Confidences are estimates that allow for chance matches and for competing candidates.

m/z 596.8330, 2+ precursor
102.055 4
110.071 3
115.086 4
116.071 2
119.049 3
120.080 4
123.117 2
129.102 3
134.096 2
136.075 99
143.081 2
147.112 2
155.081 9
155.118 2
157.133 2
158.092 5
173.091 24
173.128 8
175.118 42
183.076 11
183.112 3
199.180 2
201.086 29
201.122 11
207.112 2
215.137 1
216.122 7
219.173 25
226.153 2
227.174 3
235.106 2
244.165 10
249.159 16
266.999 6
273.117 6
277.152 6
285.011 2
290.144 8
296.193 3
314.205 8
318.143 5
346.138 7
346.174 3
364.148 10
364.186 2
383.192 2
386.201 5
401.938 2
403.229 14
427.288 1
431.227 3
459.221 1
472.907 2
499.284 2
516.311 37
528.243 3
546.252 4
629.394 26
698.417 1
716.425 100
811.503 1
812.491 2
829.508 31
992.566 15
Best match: EAYLSILLDR (confidence 99%)
Mods: none
Chemical formula: C54H89N13O17
Intensity explained: 83%
Backbone bonds with an ion: 8 of 9
Protein match: Succinate--CoA ligase [ADP-forming] subunit beta, mitochondrial (DASC09_016000, A0AAV5QIG4)
Precursor neutral mass: 1191.651 Da
Annotation: 175.118 y1; 290.144 y2; 403.229 y3; 516.311 y4; 629.394 y5; 716.425 y6; 829.508 y7; 992.566 y8; 201.086 b2; 364.148 b3; 158.092 y1-17; 273.117 y2-17; 386.201 y3-17; 499.284 y4-17; 698.417 y6-18; 811.503 y7-18; 183.076 b2-18; 346.138 b3-18; 459.221 b4-18; 546.252 b5-18; 102.055 a1; 173.091 a2; 173.128 int(LS-28); 183.112 int(LS-18); 199.180 int(IL-28); 201.122 int(LS); 207.112 int(AY-28); 227.174 int(IL); 235.106 int(AY); 249.159 int(YL-28); 277.152 int(YL); 296.193 int(LSI-18); 314.205 int(LSI); 346.174 int(YLS-18); 364.186 int(YLS); 427.288 int(LSIL); 136.075 Y immonium

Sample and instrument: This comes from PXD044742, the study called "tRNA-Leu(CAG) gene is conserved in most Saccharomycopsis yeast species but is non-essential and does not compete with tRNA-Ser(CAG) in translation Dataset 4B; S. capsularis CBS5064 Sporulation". organism=Saccharomycopsis capsularis. The study asks whether the conserved tRNA-Leu(CAG) gene of Saccharomycopsis yeasts causes CUG codons to be read as leucine as well as serine, particularly in meiosis and sporulation genes. This dataset holds shotgun proteomics of sporulating Saccharomycopsis capsularis strain CBS 5064 cultures, searched for CUG-site amino acid identity. Conditions of this sample: strain: CBS 5064; material: cells; treatment: sporulation conditions; medium: YM agar; time: 24 days at 25 °C. Protease used: trypsin. Acquisition instrument: Q Exactive. Fragment m/z values are singly charged equivalents where a charge could be assigned, and as recorded otherwise.